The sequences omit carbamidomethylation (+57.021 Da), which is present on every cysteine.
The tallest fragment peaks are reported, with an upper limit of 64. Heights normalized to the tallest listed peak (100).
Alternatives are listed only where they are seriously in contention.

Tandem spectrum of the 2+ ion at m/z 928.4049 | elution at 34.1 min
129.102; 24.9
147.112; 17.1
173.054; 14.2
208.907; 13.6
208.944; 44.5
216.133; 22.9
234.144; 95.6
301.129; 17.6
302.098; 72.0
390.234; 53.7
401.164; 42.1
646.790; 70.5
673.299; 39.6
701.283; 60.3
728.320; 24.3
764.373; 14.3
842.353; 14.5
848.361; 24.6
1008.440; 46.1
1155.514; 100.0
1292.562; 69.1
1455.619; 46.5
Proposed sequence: GDEVYHFDESTGEGVSK [99%]
Modified residues: none; Molecular formula: C79H114N20O32; Precursor mass error: +2.4 ppm; Explained intensity: 88%; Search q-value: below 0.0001; Source protein: Metallo-dependent hydrolase (RAM_43290, A0A9R0P6J5); Residues: 381-397; Organism: Amycolatopsis mediterranei; Observed mass: 1854.795 Da
Identified fragments:
147.112,y1+
234.144,y2+
390.234,y4+
764.373,y8+
1008.440,y10+
1155.514,y11+
1292.562,y12+
646.790,y12++
1455.619,y13+
728.320,y13++
173.054,b2+
302.098,b3+
401.164,b4+
701.283,b6+
848.361,b7+
129.102,y1-H2O+
216.133,y2-H2O+
301.129,int(YH)

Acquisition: The sample comes from Amycolatopsis mediterranei S699. Recorded for this sample: material: cells. Protein digestion was performed with trypsin. MS used: Q Exactive.